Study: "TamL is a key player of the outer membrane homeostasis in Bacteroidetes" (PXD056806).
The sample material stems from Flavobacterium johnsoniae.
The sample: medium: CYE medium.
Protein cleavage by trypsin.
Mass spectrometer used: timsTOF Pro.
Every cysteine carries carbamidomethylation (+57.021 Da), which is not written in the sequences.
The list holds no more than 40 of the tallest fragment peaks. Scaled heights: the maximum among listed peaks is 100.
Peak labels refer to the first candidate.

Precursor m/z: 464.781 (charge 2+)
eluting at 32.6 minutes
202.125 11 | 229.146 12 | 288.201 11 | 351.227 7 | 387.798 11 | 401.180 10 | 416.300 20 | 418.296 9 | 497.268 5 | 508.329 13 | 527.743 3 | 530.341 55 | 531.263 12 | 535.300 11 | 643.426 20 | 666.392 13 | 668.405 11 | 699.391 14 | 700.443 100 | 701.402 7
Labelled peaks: y2 +LR (288.201); y3 +K (416.300); y4 +N (530.341); y5 +I (643.426); y6 +G (700.443)
Peptide call: DLGINKLR [0.99]
Formula: C40H73N13O12 | Calculated monoisotopic mass: 927.5502 Da | Matched intensity: 58% | Cleavages seen: 5 of 7 | Taxon: Flavobacterium johnsoniae | Measured neutral mass: 927.547 Da